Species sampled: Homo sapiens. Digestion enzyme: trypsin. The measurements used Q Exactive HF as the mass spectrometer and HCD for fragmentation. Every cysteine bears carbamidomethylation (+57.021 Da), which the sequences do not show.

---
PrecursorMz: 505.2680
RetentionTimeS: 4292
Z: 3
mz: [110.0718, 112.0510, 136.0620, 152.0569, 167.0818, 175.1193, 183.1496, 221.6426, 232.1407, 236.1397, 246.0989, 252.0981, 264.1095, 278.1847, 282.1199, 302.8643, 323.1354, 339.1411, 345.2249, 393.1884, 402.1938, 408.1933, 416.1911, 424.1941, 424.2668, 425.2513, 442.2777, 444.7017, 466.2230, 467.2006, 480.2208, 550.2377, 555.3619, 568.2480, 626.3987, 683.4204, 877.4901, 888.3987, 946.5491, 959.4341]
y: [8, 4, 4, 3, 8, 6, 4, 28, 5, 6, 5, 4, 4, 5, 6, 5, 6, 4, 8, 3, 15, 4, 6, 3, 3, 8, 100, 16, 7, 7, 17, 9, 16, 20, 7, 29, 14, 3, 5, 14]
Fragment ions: {"y1": 175.1193, "y2": 232.1407, "y3": 345.2249, "y4": 442.2777, "y4^2": 221.6426, "y5": 555.3619, "y5^2": 278.1847, "y6": 626.3987, "y7": 683.4204, "y9^2": 425.2513, "y10": 946.5491, "b3": 282.1199, "b4": 339.1411, "b5": 467.2006, "b6": 568.2480, "b9^2": 416.1911, "b10": 888.3987, "b10^2": 444.7017, "b11": 959.4341, "b11^2": 480.2208, "y4-H2O": 424.2668, "b3-H2O": 264.1095, "b6-H2O": 550.2377, "internal-PS(-h2o)": 167.0818, "internal-HGQT": 424.1941, "immonium H": 110.0718}
What it could be:
1. GSHGQTPS(-h2o)PGALPLGR (confidence 85%)
PTMs: dehydration on S8; Intensity explained: 81%; Backbone bonds with an ion: 12 of 15; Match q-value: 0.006; Protein match: Synapsin-1 (SYN1, P17600); Position in protein: 431-446; Observed mass: 1512.782 Da; Order taken from the database: G1-H3, S8-P9